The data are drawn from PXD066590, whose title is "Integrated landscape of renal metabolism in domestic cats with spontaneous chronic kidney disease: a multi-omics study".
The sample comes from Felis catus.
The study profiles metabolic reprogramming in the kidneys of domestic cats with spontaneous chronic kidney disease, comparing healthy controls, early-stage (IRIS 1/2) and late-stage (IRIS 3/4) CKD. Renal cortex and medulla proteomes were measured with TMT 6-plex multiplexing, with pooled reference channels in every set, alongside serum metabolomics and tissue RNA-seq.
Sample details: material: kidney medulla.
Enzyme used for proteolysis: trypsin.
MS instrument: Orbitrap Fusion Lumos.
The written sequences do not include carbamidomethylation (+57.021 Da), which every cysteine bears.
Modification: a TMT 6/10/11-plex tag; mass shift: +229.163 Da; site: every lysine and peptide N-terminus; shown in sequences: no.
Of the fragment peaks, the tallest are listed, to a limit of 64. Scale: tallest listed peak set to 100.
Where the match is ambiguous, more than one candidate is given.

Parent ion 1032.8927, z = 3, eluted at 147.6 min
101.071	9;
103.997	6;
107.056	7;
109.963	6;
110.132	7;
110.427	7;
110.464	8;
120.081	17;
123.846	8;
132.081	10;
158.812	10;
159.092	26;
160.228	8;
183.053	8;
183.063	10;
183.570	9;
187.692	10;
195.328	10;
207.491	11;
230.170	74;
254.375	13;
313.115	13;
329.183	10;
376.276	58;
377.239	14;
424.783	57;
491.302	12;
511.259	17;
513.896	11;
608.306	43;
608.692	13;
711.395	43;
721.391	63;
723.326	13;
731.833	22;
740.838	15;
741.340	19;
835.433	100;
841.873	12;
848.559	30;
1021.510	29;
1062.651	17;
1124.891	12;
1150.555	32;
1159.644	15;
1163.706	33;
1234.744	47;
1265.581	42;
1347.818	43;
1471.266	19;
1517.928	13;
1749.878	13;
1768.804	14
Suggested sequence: FCALNWEDQSVAVLATVDKDK (99%)
PTMs: only the fixed ones; Precursor mass error: -0.2 ppm; Explained intensity: 65%; Bond coverage: 15 of 20; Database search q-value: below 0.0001; Observed mass: 3095.656 Da
Annotation: {"imm(Q)": 101.071, "imm(F)": 120.081, "imm(W)": 159.092, "cleaved tag": 230.170, "y1+": 376.276, "b1+": 377.239, "y3++": 424.783, "y2+": 491.302, "b3+": 608.306, "b4+": 721.391, "b5+": 835.433, "y3+": 848.559, "b6+": 1021.510, "y5+": 1062.651, "b7+": 1150.555, "y6+": 1163.706, "y7+": 1234.744, "b8+": 1265.581, "y8+": 1347.818, "y10+": 1517.928}